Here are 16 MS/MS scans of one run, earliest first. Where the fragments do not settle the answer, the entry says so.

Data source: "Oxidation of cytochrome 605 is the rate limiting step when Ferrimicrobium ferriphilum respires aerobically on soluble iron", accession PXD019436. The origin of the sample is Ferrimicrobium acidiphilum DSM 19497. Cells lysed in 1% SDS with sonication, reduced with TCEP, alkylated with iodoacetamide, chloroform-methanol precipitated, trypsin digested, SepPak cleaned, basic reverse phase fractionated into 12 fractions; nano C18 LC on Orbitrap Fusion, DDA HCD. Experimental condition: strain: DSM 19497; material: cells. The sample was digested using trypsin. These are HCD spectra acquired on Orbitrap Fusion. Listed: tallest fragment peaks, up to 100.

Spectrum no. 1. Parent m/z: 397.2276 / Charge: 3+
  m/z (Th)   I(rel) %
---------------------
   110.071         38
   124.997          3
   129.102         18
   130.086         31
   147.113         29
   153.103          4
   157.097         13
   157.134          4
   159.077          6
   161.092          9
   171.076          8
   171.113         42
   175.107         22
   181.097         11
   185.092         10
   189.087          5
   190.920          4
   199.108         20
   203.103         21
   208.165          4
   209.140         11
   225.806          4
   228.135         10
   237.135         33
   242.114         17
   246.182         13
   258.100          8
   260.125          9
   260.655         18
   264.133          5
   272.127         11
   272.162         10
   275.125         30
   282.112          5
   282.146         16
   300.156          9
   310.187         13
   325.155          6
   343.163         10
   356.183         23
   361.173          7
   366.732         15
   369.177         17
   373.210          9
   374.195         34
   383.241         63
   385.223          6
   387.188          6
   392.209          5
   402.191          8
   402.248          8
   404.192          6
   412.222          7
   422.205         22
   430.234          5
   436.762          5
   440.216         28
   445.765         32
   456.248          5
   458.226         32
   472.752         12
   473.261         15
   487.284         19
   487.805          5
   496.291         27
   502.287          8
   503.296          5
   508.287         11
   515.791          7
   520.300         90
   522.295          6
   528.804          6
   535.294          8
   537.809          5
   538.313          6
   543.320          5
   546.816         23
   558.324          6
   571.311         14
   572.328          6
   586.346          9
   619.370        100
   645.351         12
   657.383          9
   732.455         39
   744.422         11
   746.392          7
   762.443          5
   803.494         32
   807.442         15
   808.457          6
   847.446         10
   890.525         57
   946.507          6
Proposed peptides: {"PTTSAIVHHVK": "confident"}
Error: -0.4 ppm
Bond coverage: 10 of 10
Protein: NADH-quinone oxidoreductase subunit M (nuoM, A0A0D8FWL1)
Stretches of unproven order: none
Assignments: immonium H = 110.07 | y1-H2O = 129.10 | y1-NH3 = 130.09 | y1 = 147.11 | SA internal = 159.08 | TS-CO internal = 161.09 | TS-H2O internal = 171.08 | a2 = 171.11 | TT-CO internal = 175.11 | b2-H2O = 181.10 | TT-H2O internal = 185.09 | TS internal = 189.09 | b2 = 199.11 | TT internal = 203.10 | VH-CO internal = 209.14 | VH internal = 237.14 | TSA-H2O internal = 242.11 | y2 = 246.18 | TSA internal = 260.13 | y4^2 = 260.66 | a3 = 272.16 | HH internal = 275.13 | b3-H2O = 282.15 | b3 = 300.16 | y5^2 = 310.19 | TTSA internal = 361.17 | y6^2 = 366.73 | b4-H2O = 369.18 | TSAI internal = 373.21 | VHH internal = 374.20 | y3 = 383.24 | b4 = 387.19 | y7^2 = 402.25 | a5 = 430.23 | y8-H2O^2 = 436.76 | b5-H2O = 440.22 | y8^2 = 445.77 | b5 = 458.23 | b9^2 = 472.75 | VHHV internal = 473.26 | y9-H2O^2 = 487.28 | y9^2 = 496.29 | y4-H2O = 502.29 | y4 = 520.30 | b10^2 = 522.30 | y10-H2O^2 = 537.81 | y10-H2O^2 M+1 = 538.31 | y10^2 = 546.82 | b6 = 571.31 | y5 = 619.37 | y6 = 732.46 | y7 = 803.49 | b8 = 807.44 | y8 = 890.53

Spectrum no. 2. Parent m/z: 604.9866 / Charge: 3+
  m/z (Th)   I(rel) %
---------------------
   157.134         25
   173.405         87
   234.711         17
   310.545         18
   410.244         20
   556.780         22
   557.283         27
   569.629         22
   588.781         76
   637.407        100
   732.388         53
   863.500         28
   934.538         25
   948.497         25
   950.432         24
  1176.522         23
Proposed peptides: {"KVNPVVPEAM(ox)C(cam)QVVAR": "fairly confident"}
Error: -0.4 ppm
Bond coverage: 4 of 15
Protein: Fumarate hydratase class II (fumC, A0A0D8FX52)
Stretches of unproven order: K1-V6, P7-E8, C11-R16
Assignments: VNPV internal = 410.24 | y10-CH4SO^2 = 556.78 | y10-CH4SO^2 M+1 = 557.28 | y10^2 = 588.78 | b6 = 637.41 | y6 = 732.39 | b8 = 863.50 | b9 = 934.54

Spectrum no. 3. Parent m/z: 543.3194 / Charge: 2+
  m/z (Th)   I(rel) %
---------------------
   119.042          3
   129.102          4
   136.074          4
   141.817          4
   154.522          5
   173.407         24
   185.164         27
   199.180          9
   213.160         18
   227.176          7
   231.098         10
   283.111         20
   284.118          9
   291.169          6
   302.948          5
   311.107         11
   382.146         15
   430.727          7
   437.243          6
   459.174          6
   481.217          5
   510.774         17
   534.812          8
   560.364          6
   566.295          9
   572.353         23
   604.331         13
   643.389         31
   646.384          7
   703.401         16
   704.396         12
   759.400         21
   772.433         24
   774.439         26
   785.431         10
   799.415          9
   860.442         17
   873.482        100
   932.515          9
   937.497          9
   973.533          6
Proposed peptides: {"VITEAGGVAIR": "fairly confident"}
Error: +0.2 ppm
Bond coverage: 4 of 10
Protein: Phosphomannomutase/phosphoglucomutase (algC, A0A0D8FVV0)
Stretches of unproven order: V1-I2, G6-R11
Assignments: a2 = 185.16 | b2 = 213.16 | TE internal = 231.10 | y9^2 = 437.24 | precursor-NH3^2 = 534.81 | y6 = 572.35 | y7 = 643.39 | y8 = 772.43 | y9 = 873.48

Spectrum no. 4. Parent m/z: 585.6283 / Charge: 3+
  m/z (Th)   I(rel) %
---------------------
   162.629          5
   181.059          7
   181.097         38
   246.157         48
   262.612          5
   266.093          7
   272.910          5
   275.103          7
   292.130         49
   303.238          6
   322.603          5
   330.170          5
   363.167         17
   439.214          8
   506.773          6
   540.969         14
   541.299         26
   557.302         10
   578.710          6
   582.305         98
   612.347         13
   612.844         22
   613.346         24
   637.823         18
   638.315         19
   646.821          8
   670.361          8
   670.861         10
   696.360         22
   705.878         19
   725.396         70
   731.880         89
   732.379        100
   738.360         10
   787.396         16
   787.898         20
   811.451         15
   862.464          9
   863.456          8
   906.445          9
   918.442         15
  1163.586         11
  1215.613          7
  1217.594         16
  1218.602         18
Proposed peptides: {"YQAVQ(deam)PGFHPAPVDAR as its M+1 isotope": "fairly confident"}
Bond coverage: 9 of 15
Protein: Alpha,alpha-trehalose-phosphate synthase [UDP-forming] (otsA, A0A0D8FXC2)
Stretches of unproven order: Y1-Q2, P6-F8, P10-A11, P12-V13, A15-R16
Assignments: y3^2 = 181.10 | y2 = 246.16 | b2-NH3 = 275.10 | b2 = 292.13 | b3 = 363.17 | PGFH internal = 439.21 | y5 = 557.30 | y11^2 = 582.31 | y12-H2O^2 = 637.82 | y12-NH3^2 = 638.32 | y12^2 = 646.82 | y13^2 = 696.36 | y7 = 725.40 | y14^2 = 731.88 | y14^2 M+1 = 732.38 | y15-NH3^2 = 787.40 | y15-NH3^2 M+1 = 787.90 | y8 = 862.46 | y11 = 1163.59

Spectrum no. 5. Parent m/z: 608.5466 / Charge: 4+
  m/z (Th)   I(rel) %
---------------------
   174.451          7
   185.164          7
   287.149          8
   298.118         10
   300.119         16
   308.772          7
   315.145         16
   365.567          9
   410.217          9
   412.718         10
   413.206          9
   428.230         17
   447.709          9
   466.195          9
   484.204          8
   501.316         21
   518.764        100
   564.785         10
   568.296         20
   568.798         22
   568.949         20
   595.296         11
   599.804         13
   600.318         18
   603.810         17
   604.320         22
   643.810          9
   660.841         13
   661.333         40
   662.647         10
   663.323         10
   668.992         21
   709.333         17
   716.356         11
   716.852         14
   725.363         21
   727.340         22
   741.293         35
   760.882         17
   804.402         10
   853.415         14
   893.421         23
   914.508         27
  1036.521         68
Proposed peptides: {"QWIPSDPSAQN(deam)AVPDAHDPTKR": "tentative", "QWIPSDPSAQ(deam)NAVPDAHDPTKR": "doubtful"}
Protein: Catalase-peroxidase (katG, A0A0D8FQQ1)
Assignments under the best match: a2 = 287.15 | b2-NH3 = 298.12 | PSD internal = 300.12 | b2 = 315.15 | b3-H2O = 410.22 | y7^2 = 412.72 | IPSD internal = 413.21 | b3 = 428.23 | PSDPS internal = 484.20 | y4 = 501.32 | y9^2 = 518.76 | y10^2 = 568.30 | y10^2 M+1 = 568.80 | y16^3 = 568.95 | b5-NH3 = 595.30 | y11^2 = 603.81 | y12^2 = 661.33 | b6-H2O = 709.33 | y13-H2O^2 = 716.36 | y13-NH3^2 = 716.85 | y13^2 = 725.36 | b6 = 727.34 | y14^2 = 760.88 | y15^2 = 804.40 | b8-H2O = 893.42 | y9 = 1036.52

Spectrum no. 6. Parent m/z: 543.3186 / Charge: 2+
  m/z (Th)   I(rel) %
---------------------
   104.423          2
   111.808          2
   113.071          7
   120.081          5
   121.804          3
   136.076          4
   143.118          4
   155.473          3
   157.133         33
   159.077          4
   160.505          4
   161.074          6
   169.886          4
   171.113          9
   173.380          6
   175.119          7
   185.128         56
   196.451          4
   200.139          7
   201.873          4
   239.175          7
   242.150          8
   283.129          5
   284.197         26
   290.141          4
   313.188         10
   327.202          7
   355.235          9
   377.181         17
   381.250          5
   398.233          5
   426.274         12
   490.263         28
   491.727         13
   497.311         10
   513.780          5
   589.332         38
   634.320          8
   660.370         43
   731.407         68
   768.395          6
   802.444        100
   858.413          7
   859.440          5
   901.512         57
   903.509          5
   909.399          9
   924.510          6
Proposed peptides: {"ALVAAAVLSDR": "confident"}
Error: -1.3 ppm
Bond coverage: 8 of 10
Protein: Chaperone protein ClpB (clpB, A0A0D8FVV8)
Stretches of unproven order: A1-L2, S9-D10
Assignments: VA-CO internal = 143.12 | a2 = 157.13 | VA internal = 171.11 | y1 = 175.12 | b2 = 185.13 | VAA internal = 242.15 | b3 = 284.20 | VAAA internal = 313.19 | b4 = 355.24 | y3 = 377.18 | b5 = 426.27 | y4 = 490.26 | b6 = 497.31 | y5 = 589.33 | y6 = 660.37 | y7 = 731.41 | y8 = 802.44 | y9 = 901.51

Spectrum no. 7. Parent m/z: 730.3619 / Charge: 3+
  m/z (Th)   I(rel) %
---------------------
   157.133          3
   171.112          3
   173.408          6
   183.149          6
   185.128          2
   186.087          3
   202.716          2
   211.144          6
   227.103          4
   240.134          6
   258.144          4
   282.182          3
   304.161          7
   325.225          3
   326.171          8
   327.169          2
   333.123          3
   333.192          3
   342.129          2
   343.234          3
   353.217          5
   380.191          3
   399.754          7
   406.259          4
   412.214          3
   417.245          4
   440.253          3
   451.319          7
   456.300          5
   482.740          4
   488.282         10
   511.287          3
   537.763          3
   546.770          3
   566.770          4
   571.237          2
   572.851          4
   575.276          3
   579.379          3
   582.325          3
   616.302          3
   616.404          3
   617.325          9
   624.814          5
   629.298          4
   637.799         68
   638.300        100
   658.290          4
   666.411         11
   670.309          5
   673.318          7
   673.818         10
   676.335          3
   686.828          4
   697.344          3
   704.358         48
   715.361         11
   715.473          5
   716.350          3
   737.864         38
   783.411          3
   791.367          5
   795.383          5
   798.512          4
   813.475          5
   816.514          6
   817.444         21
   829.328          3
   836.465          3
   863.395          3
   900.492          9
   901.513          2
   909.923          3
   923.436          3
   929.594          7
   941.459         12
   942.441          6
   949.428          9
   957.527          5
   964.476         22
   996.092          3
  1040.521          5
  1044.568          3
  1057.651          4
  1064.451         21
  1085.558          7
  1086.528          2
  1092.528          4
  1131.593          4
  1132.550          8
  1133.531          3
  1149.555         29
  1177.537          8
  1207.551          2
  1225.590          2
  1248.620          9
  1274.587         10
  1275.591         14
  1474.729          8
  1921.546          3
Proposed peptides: {"VASISAADPEVGQM(ox)ISEAIER": "confident"}
Error: -2.0 ppm
Bond coverage: 15 of 20
Protein: Chaperonin GroEL (groL2, A0A0D8FWT3)
Stretches of unproven order: V1-A2, S5-A7, P9-E10, E20-R21
Assignments: b2 = 171.11 | b3-H2O = 240.13 | b3 = 258.14 | y2 = 304.16 | PEV internal = 326.17 | GQM(ox) internal = 333.12 | DPE internal = 342.13 | b4-H2O = 353.22 | y3 = 417.25 | b5-H2O = 440.25 | y8^2 = 482.74 | y4 = 488.28 | b6-H2O = 511.29 | y9-H2O^2 = 537.76 | y9^2 = 546.77 | y10-NH3^2 = 566.77 | y10^2 = 575.28 | b7-H2O = 582.33 | y11-NH3^2 = 616.30 | y5 = 617.33 | y11^2 = 624.81 | PEVGQM(ox) internal = 658.29 | b8-H2O = 697.34 | y6 = 704.36 | b8 = 715.36 | y13^2 = 737.86 | y14^2 = 795.38 | y7 = 817.44 | y17^2 = 909.92 | b10-H2O = 923.44 | b10 = 941.46 | y8 = 964.48 | b11 = 1040.52 | y10-CH4SO = 1085.56 | y9 = 1092.53 | y10 = 1149.56 | b13 = 1225.59 | y11 = 1248.62 | y13 = 1474.73

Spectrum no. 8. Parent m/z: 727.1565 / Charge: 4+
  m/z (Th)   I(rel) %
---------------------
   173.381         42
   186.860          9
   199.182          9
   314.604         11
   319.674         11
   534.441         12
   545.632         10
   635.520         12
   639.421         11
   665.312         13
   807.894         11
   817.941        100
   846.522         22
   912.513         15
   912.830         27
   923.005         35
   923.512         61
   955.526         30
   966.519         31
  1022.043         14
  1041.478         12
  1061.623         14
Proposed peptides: {"AVLIHQALQSPLPQFGHLPVLVNEQ(deam)R": "doubtful", "AVLIHQALQSPLPQFGHLPVLVN(deam)EQR": "doubtful"}
Assignments under the best match: y14^3 = 545.63 | y14^2 = 817.94 | b8 = 846.52 | y24^3 = 912.51 | y16^2 = 923.01 | y16^2 M+1 = 923.51 | y8 = 955.53 | y17^2 = 966.52 | y18-NH3^2 = 1022.04 | b10 = 1061.62

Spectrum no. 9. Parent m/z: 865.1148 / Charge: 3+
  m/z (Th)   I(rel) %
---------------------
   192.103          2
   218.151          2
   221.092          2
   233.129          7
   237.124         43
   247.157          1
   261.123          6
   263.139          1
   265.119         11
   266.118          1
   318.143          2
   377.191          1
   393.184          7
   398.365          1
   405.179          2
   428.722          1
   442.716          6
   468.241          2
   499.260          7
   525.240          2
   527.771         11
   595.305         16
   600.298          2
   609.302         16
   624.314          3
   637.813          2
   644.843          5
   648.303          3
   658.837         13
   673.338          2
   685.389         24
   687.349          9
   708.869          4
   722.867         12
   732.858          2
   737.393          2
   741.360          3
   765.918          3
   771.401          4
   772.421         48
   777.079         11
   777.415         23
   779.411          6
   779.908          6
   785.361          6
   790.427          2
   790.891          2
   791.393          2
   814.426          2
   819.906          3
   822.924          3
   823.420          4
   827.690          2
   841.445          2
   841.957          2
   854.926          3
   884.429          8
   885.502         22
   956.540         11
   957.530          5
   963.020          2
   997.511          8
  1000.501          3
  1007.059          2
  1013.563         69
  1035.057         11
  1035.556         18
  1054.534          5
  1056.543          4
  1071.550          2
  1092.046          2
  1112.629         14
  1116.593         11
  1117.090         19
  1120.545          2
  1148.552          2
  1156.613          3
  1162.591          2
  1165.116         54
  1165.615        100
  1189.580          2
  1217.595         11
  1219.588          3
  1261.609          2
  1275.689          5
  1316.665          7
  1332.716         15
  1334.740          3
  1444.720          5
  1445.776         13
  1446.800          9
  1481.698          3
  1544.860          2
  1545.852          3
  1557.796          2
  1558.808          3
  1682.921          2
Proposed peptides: {"TYPYGSTAAHVLGYVGAISPQ(deam)QLAK": "tentative", "TYPYGSTAAHVLGYVGAISPQQ(deam)LAK": "tentative"}
Protein: Penicillin-binding protein PbpB (pbpB1, A0A0D8FXR8)
Assignments under the best match: y2 = 218.15 | YG internal = 221.09 | YP-CO internal = 233.13 | a2 = 237.12 | YP internal = 261.12 | YV internal = 263.14 | b2 = 265.12 | PYG internal = 318.14 | PYGS internal = 405.18 | b4 = 525.24 | y6 = 685.39 | b14^2 = 741.36 | y7 = 772.42 | y23^3 = 777.08 | y23^3 M+1 = 777.42 | b15^2 = 790.89 | b15^2 M+1 = 791.39 | b17^2 = 854.93 | y8 = 885.50 | y9 = 956.54 | y19^2 = 963.02 | y10 = 1013.56 | y21^2 = 1035.06 | y21^2 M+1 = 1035.56 | y11 = 1112.63 | y22^2 = 1116.59 | y22^2 M+1 = 1117.09 | a11 = 1120.55 | b11 = 1148.55 | y23-NH3^2 = 1156.61 | y23^2 = 1165.12 | y23^2 M+1 = 1165.62 | b12 = 1261.61 | y12 = 1275.69 | y13 = 1332.72 | y14 = 1445.78 | b14 = 1481.70 | y15 = 1544.86 | y15 M+1 = 1545.85

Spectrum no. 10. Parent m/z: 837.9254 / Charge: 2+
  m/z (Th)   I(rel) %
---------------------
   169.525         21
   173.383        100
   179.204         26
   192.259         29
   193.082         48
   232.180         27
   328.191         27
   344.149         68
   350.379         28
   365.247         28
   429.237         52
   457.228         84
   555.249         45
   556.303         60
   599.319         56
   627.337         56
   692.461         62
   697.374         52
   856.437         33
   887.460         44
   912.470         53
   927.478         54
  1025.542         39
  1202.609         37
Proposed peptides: {"VEDLVALDGIGETVASS": "fairly confident"}
Error: +0.2 ppm
Bond coverage: 7 of 16
Protein: DNA ligase (ligA, A0A0D8FYL9)
Stretches of unproven order: V1-D3, L7-G9, G11-A15
Assignments: y2 = 193.08 | b3 = 344.15 | a4 = 429.24 | b4 = 457.23 | b5 = 556.30 | b6 = 627.34 | b9 = 912.47 | b10 = 1025.54

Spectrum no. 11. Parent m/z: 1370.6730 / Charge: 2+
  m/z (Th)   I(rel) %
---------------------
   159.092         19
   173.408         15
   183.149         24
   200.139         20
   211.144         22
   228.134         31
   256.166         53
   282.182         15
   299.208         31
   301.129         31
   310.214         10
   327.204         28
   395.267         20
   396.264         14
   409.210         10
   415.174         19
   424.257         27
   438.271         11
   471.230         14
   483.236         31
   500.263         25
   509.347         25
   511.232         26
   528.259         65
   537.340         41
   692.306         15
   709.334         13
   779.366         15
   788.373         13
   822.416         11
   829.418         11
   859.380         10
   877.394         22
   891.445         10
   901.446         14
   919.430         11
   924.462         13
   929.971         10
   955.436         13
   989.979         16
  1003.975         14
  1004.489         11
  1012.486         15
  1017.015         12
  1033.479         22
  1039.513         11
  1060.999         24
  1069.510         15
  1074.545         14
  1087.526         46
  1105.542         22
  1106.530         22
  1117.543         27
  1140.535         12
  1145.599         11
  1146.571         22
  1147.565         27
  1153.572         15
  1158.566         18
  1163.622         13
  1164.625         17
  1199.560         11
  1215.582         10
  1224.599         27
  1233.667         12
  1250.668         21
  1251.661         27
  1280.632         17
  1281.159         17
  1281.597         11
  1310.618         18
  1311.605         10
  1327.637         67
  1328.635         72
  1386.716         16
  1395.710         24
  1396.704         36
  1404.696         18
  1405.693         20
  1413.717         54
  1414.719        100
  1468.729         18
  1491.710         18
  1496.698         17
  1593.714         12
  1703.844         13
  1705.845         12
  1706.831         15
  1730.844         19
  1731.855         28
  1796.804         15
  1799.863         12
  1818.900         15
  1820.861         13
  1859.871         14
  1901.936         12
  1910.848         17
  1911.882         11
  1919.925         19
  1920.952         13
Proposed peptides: {"VGVAPLPTFSGHSYPGYSTIGGWNLY": "fairly confident"}
Error: -0.7 ppm
Bond coverage: 10 of 25
Protein: Putative ABC transporter-binding protein (FEAC_27220, A0A0D8FQH5)
Stretches of unproven order: V1-V3, P7-H12, S13-Y14, P15-Y17, S18-T19, G21-W23, N24-Y26
Assignments: immonium W = 159.09 | GVA internal = 228.13 | b3 = 256.17 | APL internal = 282.18 | a4 = 299.21 | GGW internal = 301.13 | b4 = 327.20 | a5 = 396.26 | y3 = 409.21 | GGWN internal = 415.17 | b5 = 424.26 | a6 = 509.35 | b6 = 537.34 | y6-NH3 = 692.31 | y6 = 709.33 | y7 = 822.42 | b12 = 1163.62 | b12 M+1 = 1164.63 | y12-NH3 = 1310.62 | y12 = 1327.64 | y12 M+1 = 1328.64 | b14-H2O = 1395.71 | b14-H2O M+1 = 1396.70 | b14 = 1413.72 | b17 = 1730.84 | b17 M+1 = 1731.86 | b18-H2O = 1799.86

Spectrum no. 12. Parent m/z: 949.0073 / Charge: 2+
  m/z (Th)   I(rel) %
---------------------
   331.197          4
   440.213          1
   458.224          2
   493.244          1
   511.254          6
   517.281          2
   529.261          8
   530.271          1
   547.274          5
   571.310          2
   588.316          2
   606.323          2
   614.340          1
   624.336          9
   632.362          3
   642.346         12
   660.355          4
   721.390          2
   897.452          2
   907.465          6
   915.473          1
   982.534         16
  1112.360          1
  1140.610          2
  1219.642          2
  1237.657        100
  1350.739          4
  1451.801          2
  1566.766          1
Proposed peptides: {"LASSSTIPGTPPTVAWPSK": "fairly confident"}
Error: +0.4 ppm
Bond coverage: 8 of 18
Protein: D-alanyl-D-alanine carboxypeptidase (FEAC_08450, A0A0D8FWD0)
Stretches of unproven order: L1-S5, G9-T10, P11-V14, P17-K19
Assignments: y3 = 331.20 | y4 = 517.28 | b6-H2O = 529.26 | b6 = 547.27 | y5 = 588.32 | a7 = 632.36 | b7-H2O = 642.35 | b7 = 660.36 | b10-H2O = 897.45 | b10 = 915.47 | y9 = 982.53 | y11 = 1140.61 | y12-H2O = 1219.64 | y12 = 1237.66 | y13 = 1350.74 | y14 = 1451.80

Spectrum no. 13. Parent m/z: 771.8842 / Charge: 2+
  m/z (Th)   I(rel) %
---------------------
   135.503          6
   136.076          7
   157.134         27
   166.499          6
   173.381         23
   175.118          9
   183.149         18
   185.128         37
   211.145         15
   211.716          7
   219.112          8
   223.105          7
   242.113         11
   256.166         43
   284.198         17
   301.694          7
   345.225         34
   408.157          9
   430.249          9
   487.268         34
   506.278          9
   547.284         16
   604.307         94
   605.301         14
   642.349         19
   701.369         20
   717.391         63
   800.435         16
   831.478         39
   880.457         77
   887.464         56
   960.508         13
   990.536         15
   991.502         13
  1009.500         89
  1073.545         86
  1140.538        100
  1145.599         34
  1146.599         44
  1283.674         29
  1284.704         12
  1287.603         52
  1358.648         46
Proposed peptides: {"ALAFMQ(deam)YLGSDGLR": "confident"}
Error: -0.6 ppm
Bond coverage: 10 of 13
Protein: glycine dehydrogenase (aminomethyl-transferring) (gcvPB, A0A0D8FXH1)
Stretches of unproven order: A1-L2, S10-D11, G12-L13
Assignments: immonium Y = 136.08 | a2 = 157.13 | y1 = 175.12 | b2 = 185.13 | AF internal = 219.11 | b3 = 256.17 | y3 = 345.23 | FMQ(deam) internal = 408.16 | y5 = 547.28 | y6 = 604.31 | y7 = 717.39 | y8 = 880.46 | y9 = 1009.50 | y10 = 1140.54 | y11 = 1287.60 | y12 = 1358.65

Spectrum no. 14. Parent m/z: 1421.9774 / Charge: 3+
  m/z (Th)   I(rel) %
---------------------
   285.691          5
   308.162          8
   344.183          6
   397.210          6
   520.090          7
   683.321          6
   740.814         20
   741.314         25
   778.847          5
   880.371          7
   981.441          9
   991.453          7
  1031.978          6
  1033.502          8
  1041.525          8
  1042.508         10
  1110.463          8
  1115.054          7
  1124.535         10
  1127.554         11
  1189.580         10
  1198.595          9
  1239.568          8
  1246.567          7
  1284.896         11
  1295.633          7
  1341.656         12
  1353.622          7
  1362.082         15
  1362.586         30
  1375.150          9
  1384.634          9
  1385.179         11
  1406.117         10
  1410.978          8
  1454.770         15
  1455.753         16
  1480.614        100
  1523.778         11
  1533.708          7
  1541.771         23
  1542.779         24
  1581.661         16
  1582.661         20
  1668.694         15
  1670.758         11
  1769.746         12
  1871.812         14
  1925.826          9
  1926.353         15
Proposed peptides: {"ELTAPPFGHFPFLSPN(deam)GSSVYFTTSTPGSEETC(cam)ESDIEK": "fairly confident"}
Error: -1.2 ppm
Bond coverage: 11 of 38
Protein: WD40-like Beta Propeller Repeat protein (FEAC_03170, A0A0D8FXK3)
Stretches of unproven order: E1-T3, A4-F12, P15-V20, Y21-T23, P27-E30, E31-T32, C33-K39
Assignments: b3 = 344.18 | b4-H2O = 397.21 | y13^2 = 740.81 | y13^2 M+1 = 741.31 | y7 = 880.37 | b20-H2O^2 = 1033.50 | b20^2 = 1042.51 | y9 = 1110.46 | b21-H2O^2 = 1115.05 | b23-NH3^2 = 1239.57 | b12 = 1341.66 | y25^2 = 1362.08 | y25^2 M+1 = 1362.59 | b13 = 1454.77 | y13 = 1480.61 | b14-H2O = 1523.78 | b14 = 1541.77 | b14 M+1 = 1542.78 | y14 = 1581.66 | y14 M+1 = 1582.66 | y15 = 1668.69 | y16 = 1769.75 | b35-H2O^2 = 1871.81

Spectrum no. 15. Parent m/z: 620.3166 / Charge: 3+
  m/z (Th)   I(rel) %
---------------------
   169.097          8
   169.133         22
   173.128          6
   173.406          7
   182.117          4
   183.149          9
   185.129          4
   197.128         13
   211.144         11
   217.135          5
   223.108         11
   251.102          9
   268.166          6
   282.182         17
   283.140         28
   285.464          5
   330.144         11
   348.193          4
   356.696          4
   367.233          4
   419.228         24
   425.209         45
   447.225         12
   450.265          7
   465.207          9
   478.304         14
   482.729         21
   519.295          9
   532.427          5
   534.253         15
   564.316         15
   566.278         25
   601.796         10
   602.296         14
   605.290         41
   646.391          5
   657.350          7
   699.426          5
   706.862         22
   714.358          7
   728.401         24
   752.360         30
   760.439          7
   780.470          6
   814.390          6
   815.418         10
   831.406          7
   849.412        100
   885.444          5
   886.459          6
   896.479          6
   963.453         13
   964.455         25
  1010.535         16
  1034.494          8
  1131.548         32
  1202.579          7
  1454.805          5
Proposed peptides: {"YSPVPLAPANPFADANSK": "confident"}
Error: +1.0 ppm
Bond coverage: 12 of 17
Protein: Periplasmic oligopeptide-binding protein (oppA, A0A0D8FXN5)
Stretches of unproven order: Y1-S2, P3-V4, P5-L6, N16-K18
Assignments: AP internal = 169.10 | PV-CO internal = 169.13 | PL-CO internal = 183.15 | LA internal = 185.13 | PV internal = 197.13 | PL internal = 211.14 | a2 = 223.11 | b2 = 251.10 | PLA internal = 282.18 | PAN internal = 283.14 | b3-H2O = 330.14 | y3 = 348.19 | y4 = 419.23 | y8^2 = 425.21 | b4 = 447.23 | PVPLA internal = 478.30 | y5 = 534.25 | PLAPAN internal = 564.32 | y11^2 = 566.28 | y12^2 = 601.80 | y12^2 M+1 = 602.30 | y6 = 605.29 | y14^2 = 706.86 | b7 = 728.40 | y7 = 752.36 | y8-H2O = 831.41 | y8 = 849.41 | b9 = 896.48 | y9 = 963.45 | b10 = 1010.54 | y10 = 1034.49 | y11 = 1131.55 | y12 = 1202.58

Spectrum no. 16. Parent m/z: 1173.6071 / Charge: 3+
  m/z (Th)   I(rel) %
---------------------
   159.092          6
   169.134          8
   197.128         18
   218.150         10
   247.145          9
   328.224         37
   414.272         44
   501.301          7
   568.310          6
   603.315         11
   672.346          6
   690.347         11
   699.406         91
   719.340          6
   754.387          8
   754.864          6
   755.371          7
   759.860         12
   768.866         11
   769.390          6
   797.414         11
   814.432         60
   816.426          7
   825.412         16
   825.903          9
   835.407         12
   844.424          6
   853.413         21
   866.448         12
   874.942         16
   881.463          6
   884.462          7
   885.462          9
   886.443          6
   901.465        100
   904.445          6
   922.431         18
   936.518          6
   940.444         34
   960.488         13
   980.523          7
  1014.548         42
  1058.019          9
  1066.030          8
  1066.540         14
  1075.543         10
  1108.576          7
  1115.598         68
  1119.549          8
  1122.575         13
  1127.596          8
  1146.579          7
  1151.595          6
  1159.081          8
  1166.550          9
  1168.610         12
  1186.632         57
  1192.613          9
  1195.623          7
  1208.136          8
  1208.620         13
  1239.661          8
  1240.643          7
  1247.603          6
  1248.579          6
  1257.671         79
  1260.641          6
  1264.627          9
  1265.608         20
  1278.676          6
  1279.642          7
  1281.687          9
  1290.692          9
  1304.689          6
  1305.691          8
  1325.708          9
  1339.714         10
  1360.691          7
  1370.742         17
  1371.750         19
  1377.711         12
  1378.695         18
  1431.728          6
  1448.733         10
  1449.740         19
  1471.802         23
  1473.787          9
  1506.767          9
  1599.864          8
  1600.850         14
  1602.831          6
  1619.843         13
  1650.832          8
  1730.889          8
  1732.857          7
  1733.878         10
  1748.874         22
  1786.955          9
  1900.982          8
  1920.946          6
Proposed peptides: {"FVIDGASYSPQ(deam)VLAGLNWQTIAATLSDPTSPVAK": "fairly confident"}
Error: +0.4 ppm
Bond coverage: 22 of 33
Protein: DUF929 domain-containing protein (FEAC_12650, A0A0D8FV04)
Stretches of unproven order: F1-V2, I3-A6, P10-V12, G15-L16, T20-I21, P28-T29, P31-V32, A33-K34
Assignments: immonium W = 159.09 | PV-CO internal = 169.13 | PV internal = 197.13 | y2 = 218.15 | b2 = 247.15 | y4 = 414.27 | y5 = 501.30 | b6 = 603.32 | b7 = 690.35 | y7 = 699.41 | y8 = 814.43 | a8 = 825.41 | b8-H2O = 835.41 | b8 = 853.41 | y17-H2O^2 = 884.46 | y9 = 901.47 | b9-H2O = 922.43 | b9 = 940.44 | y10 = 1014.55 | y11 = 1115.60 | y12 = 1186.63 | y13-H2O = 1239.66 | y13-NH3 = 1240.64 | b12-H2O = 1247.60 | b12-NH3 = 1248.58 | y13 = 1257.67 | b12 = 1265.61 | y25-NH3^2 = 1281.69 | b13-H2O = 1360.69 | b13 = 1378.70 | b14-H2O = 1431.73 | b14 = 1449.74 | y15 = 1471.80 | y16 = 1599.86 | b16 = 1619.84 | b17 = 1733.88